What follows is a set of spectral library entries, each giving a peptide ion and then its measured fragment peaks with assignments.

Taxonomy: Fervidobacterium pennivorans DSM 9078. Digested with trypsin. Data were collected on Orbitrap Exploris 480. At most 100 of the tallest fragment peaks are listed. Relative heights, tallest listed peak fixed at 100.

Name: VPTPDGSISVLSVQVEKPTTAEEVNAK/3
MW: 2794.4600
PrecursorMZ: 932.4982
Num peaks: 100
129.103 54 y1-H2O
147.113 12 y1
169.134 24 a2
171.113 17 internal PT-CO
185.164 9 internal VL-CO
187.108 7 internal SV
197.129 40 b2
199.108 32 internal PT
200.141 5 y2-H2O
201.124 5 y2-NH3
213.087 5 internal PD
213.160 11 internal VL
218.150 12 y2
226.539 19
226.573 8
228.135 9 internal VQ
240.135 18 internal EK-H2O
254.151 6
258.146 6 internal EK
270.111 6 internal PDG
298.176 25 b3
315.168 8 y3-NH3
332.194 20 y3
357.139 5 internal PDGS
431.262 13 y4
452.216 8
470.226 8 internal PDGSI
533.793 5
560.307 8 y5
568.304 10
572.343 30
577.308 6
594.321 9 y11(2+)
617.840 6
620.305 5
629.277 5 internal PTTAEE
638.317 6
650.321 5 y12-NH3(2+)
656.336 5
689.346 5 y6
749.375 5 b8-H2O
751.395 5
760.382 6 y7
767.397 5 b8
769.404 8
833.442 22 y24(3+)
836.416 6 b9-H2O
842.395 5
854.431 11 b9
856.450 6 y16-H2O(2+)
857.443 5
861.446 20 y8
865.461 9 y16(2+)
867.461 11
899.475 5 y26(3+)
913.442 5
915.455 6
921.997 10 y17(2+)
926.824 6 precursor-NH3(3+)
934.456 11
935.492 5 b10-H2O
937.504 6
953.499 15 b10
963.502 7
967.494 5
971.533 6 y18(2+)
1015.048 16 y19(2+)
1041.533 6 y10-H2O
1042.521 8 y10-NH3
1050.551 6
1059.533 100 y10
1066.576 13 b11
1071.597 10 y20(2+)
1135.607 18 b12-H2O
1143.618 13 y22(2+)
1153.601 6 b12
1154.616 6
1183.621 6
1187.625 20 y11
1201.125 6 y23(2+)
1201.645 10
1234.668 5 b13-H2O
1240.659 5 y24-H2O(2+)
1241.144 5 y24-NH3(2+)
1241.659 9
1249.656 32 y24(2+)
1300.232 10
1300.682 17
1307.643 5
1311.686 5
1316.674 24 y12
1380.741 6 b14
1415.735 17 y13
1522.739 6
1526.767 6 y14-NH3
1543.810 14 y14
1729.902 7 y16
1730.900 8 y16 M+1
1842.972 5 y17
1844.003 5
Estimated probability: 0.98

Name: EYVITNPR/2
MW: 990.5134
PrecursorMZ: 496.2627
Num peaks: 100
120.081 11
128.107 5
129.102 87
130.066 5
130.086 14
132.081 12
136.076 48 imm Y
141.102 3
143.118 4
147.113 33
155.117 4
158.060 5
158.092 3 y1-NH3
159.092 35
170.060 10
173.128 100
175.118 12 y1
183.113 3
185.164 9
186.123 5
187.144 4
200.139 19
201.123 16
202.086 3
209.129 3
215.139 4
221.128 6
223.108 3
226.155 33
226.532 3
226.564 9
227.102 3
228.135 5
233.128 3
235.144 12
240.135 4
244.165 66
247.106 18
249.124 5
255.145 12 y2-NH3
258.145 3
263.139 4
265.118 41 a2
270.182 5
272.172 11 y2
275.103 6 b2-H2O
283.176 5
293.113 17 b2
296.677 5
305.128 3
310.176 13
322.150 4
339.240 15
346.175 3
352.180 3
355.161 4
366.177 5
369.187 4 y3-NH3
374.172 5 b3-H2O
374.691 2
386.213 9 y3
389.212 3
446.240 4
465.248 3
473.755 4
487.262 51 y4
489.226 3
506.252 13
526.250 4
527.252 5
562.303 4
565.329 3
591.337 4
592.345 19
600.347 55 y5
603.311 2
611.316 4
611.818 5
619.338 6
626.321 3
642.393 5
643.382 3
660.845 2
664.338 6
693.387 3
699.413 35 y6
703.376 6
720.382 36
731.353 6
748.377 72
763.399 11
787.441 4
788.434 6
789.387 10
805.458 16
817.455 4
862.469 5 y7
863.440 9
929.479 3
946.497 17
Estimated probability: 0.99

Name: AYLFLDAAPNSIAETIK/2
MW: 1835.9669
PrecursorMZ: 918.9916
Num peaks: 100
120.080 18 imm F
129.102 4 y1-H2O
130.086 3 y1-NH3
136.075 14 imm Y
143.118 4
147.113 6 y1
175.119 9
183.149 4
207.113 34 a2
212.103 4 internal PN
215.139 6 internal TI
226.552 23
231.097 3 internal ET
232.118 3
233.164 19 internal LF-CO
235.107 81 b2
243.133 4
258.110 5 internal DAA
261.159 20 internal LF
277.154 6 internal YL
281.124 3 internal PNS-H2O
299.135 5 internal PNS
300.157 5 internal LDA
303.170 8
314.168 5 internal IAE
329.146 3
332.196 6
348.191 67 b3
361.243 6 y3
371.194 5 internal LDAA
374.244 3 internal LFL
376.188 11 internal FLD
377.187 4
384.223 3
394.209 5
412.218 4 internal PNSI
416.255 3
419.228 3
424.222 6 internal YLF
447.224 5 internal FLDA
450.237 3
465.244 4
467.264 10 a4
483.257 5 internal PNSIA
489.272 5 internal LFLD
490.282 12 y4
495.259 11 b4
518.258 5
521.276 3
529.780 5
534.257 3
561.323 21 y5
563.323 3
566.293 3
586.324 3
594.286 3
595.276 3
612.296 9 internal PNSIAE
613.308 3
669.323 3
674.404 3 y6
681.323 4
695.333 7
696.345 4
702.377 3
713.347 6
723.366 3 b6
749.383 3
761.436 7 y7
766.384 3
794.407 3 b7
808.417 6
826.425 3
875.481 3 y8
924.784 4
937.453 3
954.529 6 y9-H2O
972.534 100 y9
992.477 3
1021.154 5
1021.483 6
1021.817 5
1043.570 36 y10
1044.837 5
1045.191 8
1045.530 11
1081.516 3
1081.838 5
1082.175 5
1082.507 6
1087.512 3
1087.851 5
1088.184 4
1114.608 27 y11
1211.623 3 y12-H2O
1229.634 45 y12
1285.585 3
1342.720 26 y13
1489.787 11 y14
1490.788 12 y14 M+1
Estimated probability: 0.99

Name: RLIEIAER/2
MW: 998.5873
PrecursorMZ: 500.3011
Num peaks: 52
120.080 26
129.102 100
130.085 15
136.075 42
143.118 10
147.113 32
157.108 11 y1-H2O
158.092 16 y1-NH3
159.149 6
173.128 8
175.119 80 y1
176.021 6
183.112 7
183.149 12
185.164 10
197.099 6
198.086 8
199.178 19
200.138 13
211.143 8
215.137 8
226.537 64
226.570 37
229.154 14
237.135 6
240.134 8
260.042 6
269.124 12
271.176 19
287.138 8 y2-NH3
288.202 21
292.165 20
329.188 8
345.862 6
373.218 27
453.266 7
457.286 27
482.275 8
488.281 14 y4
491.788 47 precursor-NH3(2+)
512.318 15 b4
546.278 7
601.816 10
625.404 12 b5
696.435 22 b6
697.450 9
730.400 15 y6
797.482 15 a7
825.475 17 b7
843.487 27 y7
940.552 10
977.498 7
Estimated probability: 0.99

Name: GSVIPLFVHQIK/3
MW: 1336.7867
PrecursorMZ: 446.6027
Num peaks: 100
120.081 40 imm F
127.050 5 b2-H2O
128.107 14
129.102 57 y1-H2O
130.065 8
130.086 26 y1-NH3
132.102 7
136.076 87
143.118 5
145.061 20 b2
147.044 6
147.113 38 y1
149.045 7
157.133 58
159.092 8
159.112 11
167.055 4
171.113 4
173.128 4
183.149 100
185.129 22
185.165 34
186.123 13
187.108 6
197.128 5
198.123 9
199.181 21
201.123 8
211.144 58
212.104 6
213.160 7
215.138 4
226.119 62 b3-H2O
226.528 5
226.559 25
227.176 7
233.164 5
235.144 5
243.134 6
244.129 22 b3
259.092 5
260.197 6 y2
266.123 13
275.173 9
297.156 4
310.174 4
315.168 4
327.867 7
334.139 7
342.019 8
358.213 18 internal PLF
359.030 11
360.029 27
361.026 18
361.703 8
365.195 6 internal VHQ
370.245 7 y3-H2O
371.231 8 y3-NH3
379.208 5 internal HQI
384.204 7 internal FVH
386.227 7 y6(2+)
388.257 10 y3
401.228 5
422.237 10
442.771 9 y7(2+)
444.207 6
456.258 4
457.281 6 internal PLFV
486.236 6
491.298 57 y8(2+)
512.262 14 internal FVHQ
525.316 33 y4
526.313 6
547.839 5 y9(2+)
569.343 13
582.286 7
588.309 13
589.271 8
594.340 8 internal PLFVH
599.327 4
607.271 5
624.385 22 y5
625.351 19
628.328 4
661.359 7
664.365 21
678.343 9
722.403 11 internal PLFVHQ
723.395 7
735.380 8
763.402 6
771.451 75 y6
773.405 7
774.388 5
777.444 8
780.433 22
791.395 16
835.481 9
884.534 37 y7
981.583 16 y8
Estimated probability: 0.99

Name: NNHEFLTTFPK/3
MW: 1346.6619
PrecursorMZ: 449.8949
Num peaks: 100
120.081 69 imm F
129.102 31 y1-H2O
130.065 3
130.086 11 y1-NH3
136.075 12
143.118 2
147.113 19 y1
159.092 2
175.102 2
175.122 8
184.071 2
185.092 4 internal TT-H2O
201.123 2
203.102 3 internal TT
209.128 2
212.067 2 b2-NH3
215.139 2 internal LT
217.133 4
221.129 6 internal TF-CO
223.107 3
226.155 17 y2-H2O
226.535 8
226.568 10
231.112 2 internal TF-H2O
244.166 100 y2
245.132 2
249.123 4 internal TF
252.109 3 internal NH
260.601 2
262.093 2
266.148 2
267.110 6 internal HE
269.606 2
278.118 3
281.604 2
282.136 2
288.167 2
290.611 2
298.177 2
299.124 7
307.638 18
321.632 2 b5(2+)
332.100 3
332.160 4
348.140 4 b3-H2O
349.125 6 b3-NH3
350.200 2
355.667 3
363.023 2
364.180 3
366.153 9 b3
373.225 2 y3-H2O
381.152 2 internal NHE
391.131 2
391.233 20 y3
396.168 3
403.200 2
405.878 2
409.142 2
409.206 3
414.181 3
418.871 2
430.198 2
432.197 2
432.540 2
436.155 2
439.202 2
447.707 2
452.224 2
453.229 2
461.144 6
467.201 3 a4
478.167 12 b4-NH3
492.281 20 y4
495.194 31 b4
510.211 3
517.345 2
538.208 4
540.279 3
557.309 3
566.199 3
575.318 2 y5-H2O
583.227 3
593.329 39 y5
597.236 3
600.294 2
603.309 2
608.210 5
614.268 5 a5
624.242 2
625.233 11 b5-NH3
641.299 2
642.262 30 b5
699.397 7
706.412 5 y6
738.327 3 b6-NH3
755.351 5 b6
756.339 2
801.505 2
835.454 2
Estimated probability: 0.99